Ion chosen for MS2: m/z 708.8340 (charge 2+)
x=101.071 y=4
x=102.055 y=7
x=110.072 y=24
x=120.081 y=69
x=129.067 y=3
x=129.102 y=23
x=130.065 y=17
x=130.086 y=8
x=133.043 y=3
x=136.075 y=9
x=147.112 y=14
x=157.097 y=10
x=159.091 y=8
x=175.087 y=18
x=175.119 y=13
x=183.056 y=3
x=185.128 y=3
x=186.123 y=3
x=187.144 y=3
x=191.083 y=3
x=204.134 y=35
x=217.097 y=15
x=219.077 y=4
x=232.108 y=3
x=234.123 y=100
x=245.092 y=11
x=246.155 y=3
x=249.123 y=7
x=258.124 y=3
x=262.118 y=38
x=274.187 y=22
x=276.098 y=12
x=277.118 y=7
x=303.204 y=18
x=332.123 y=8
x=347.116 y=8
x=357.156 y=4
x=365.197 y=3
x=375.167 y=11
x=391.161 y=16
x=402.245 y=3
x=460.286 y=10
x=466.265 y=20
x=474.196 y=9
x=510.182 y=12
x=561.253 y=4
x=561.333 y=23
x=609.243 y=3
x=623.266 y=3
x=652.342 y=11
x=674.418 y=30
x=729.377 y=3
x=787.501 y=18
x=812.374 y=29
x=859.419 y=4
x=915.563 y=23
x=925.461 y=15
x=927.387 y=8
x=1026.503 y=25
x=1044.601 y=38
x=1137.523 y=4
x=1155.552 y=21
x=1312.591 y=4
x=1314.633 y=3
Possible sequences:
#1 NFETIC[+57.0215]WYVGK (confidence 99%)
Modified residues: carbamidomethylation on C6
Calculated monoisotopic mass: 1415.6544 Da
Precursor mass error: -0.7 ppm
Protein match: Histone lysine demethylase PHF8 (PHF8, Q9UPP1)
Organism: Homo sapiens
Assigned peaks:
x=101.071 y=4 "?"
x=102.055 y=7 "Imm-E"
x=110.072 y=24 "?"
x=120.081 y=69 "Imm-F"
x=129.067 y=3 "?"
x=129.102 y=23 "y1-H2O"
x=130.065 y=17 "?"
x=130.086 y=8 "y1-NH3"
x=133.043 y=3 "Imm-C(cam)"
x=136.075 y=9 "Imm-Y"
x=147.112 y=14 "y1"
x=157.097 y=10 "int(VG)"
x=159.091 y=8 "Imm-W"
x=175.087 y=18 "?"
x=175.119 y=13 "?"
x=183.056 y=3 "?"
x=185.128 y=3 "?"
x=186.123 y=3 "y2-H2O"
x=187.144 y=3 "?"
x=191.083 y=3 "?"
x=204.134 y=35 "y2"
x=217.097 y=15 "?"
x=219.077 y=4 "?"
x=232.108 y=3 "?"
x=234.123 y=100 "a2"
x=245.092 y=11 "b2-NH3"
x=246.155 y=3 "?"
x=249.123 y=7 "int(FE-CO)"
x=258.124 y=3 "?"
x=262.118 y=38 "b2"
x=274.187 y=22 "?"
x=276.098 y=12 "?"
x=277.118 y=7 "int(FE)"
x=303.204 y=18 "y3"
x=332.123 y=8 "?"
x=347.116 y=8 "int(C[+57.0215]W)"
x=357.156 y=4 "int(TIC[+57.0215]-H2O)"
x=365.197 y=3 "?"
x=375.167 y=11 "int(TIC[+57.0215])"
x=391.161 y=16 "b3"
x=402.245 y=3 "?"
x=460.286 y=10 "?"
x=466.265 y=20 "y4"
x=474.196 y=9 "b4-H2O"
x=510.182 y=12 "int(C[+57.0215]WY)"
x=561.253 y=4 "?"
x=561.333 y=23 "?"
x=609.243 y=3 "?"
x=623.266 y=3 "int(IC[+57.0215]WY)"
x=652.342 y=11 "y5"
x=674.418 y=30 "?"
x=729.377 y=3 "?"
x=787.501 y=18 "?"
x=812.374 y=29 "y6"
x=859.419 y=4 "?"
x=915.563 y=23 "?"
x=925.461 y=15 "y7"
x=927.387 y=8 "?"
x=1026.503 y=25 "y8"
x=1044.601 y=38 "?"
x=1137.523 y=4 "?"
x=1155.552 y=21 "y9"
x=1312.591 y=4 "?"
x=1314.633 y=3 "?"

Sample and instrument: organism=Homo sapiens. Recorded for this sample: material: peripheral blood mononuclear cell nuclear extract; treatment: none (nuclear proteome); extract: nuclear extract, FASP digest; method: label-free, SAX fractionation; fraction: SAX pH 5. Fragmentation = HCD.